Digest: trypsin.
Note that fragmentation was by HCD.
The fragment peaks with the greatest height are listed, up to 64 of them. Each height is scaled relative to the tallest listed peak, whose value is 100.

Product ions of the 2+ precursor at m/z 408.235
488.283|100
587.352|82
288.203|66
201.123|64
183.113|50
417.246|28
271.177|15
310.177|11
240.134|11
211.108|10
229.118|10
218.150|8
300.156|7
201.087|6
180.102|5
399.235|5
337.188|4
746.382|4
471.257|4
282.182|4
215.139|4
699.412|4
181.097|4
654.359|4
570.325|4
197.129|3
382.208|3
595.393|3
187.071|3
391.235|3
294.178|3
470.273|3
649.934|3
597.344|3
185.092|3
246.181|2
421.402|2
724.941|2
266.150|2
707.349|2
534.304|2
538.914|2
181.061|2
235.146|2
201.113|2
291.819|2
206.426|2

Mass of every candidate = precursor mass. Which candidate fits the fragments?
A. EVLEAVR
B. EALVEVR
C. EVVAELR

Answer: C, EVVAELR. The b and y ions that match come to 3 for A, 1 for B and 6 for C.

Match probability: 0.99
What each peak is:
288.20 y2
417.25 y3
488.28 y4
587.35 y5
294.18 y5^2
229.12 b2
271.18 y2-NH3
399.24 y3-H2O
470.27 y4-H2O
471.26 y4-NH3
570.33 y5-NH3
211.11 b2-H2O
310.18 b3-H2O
201.12 a2
201.09 internal AE
300.16 internal VAE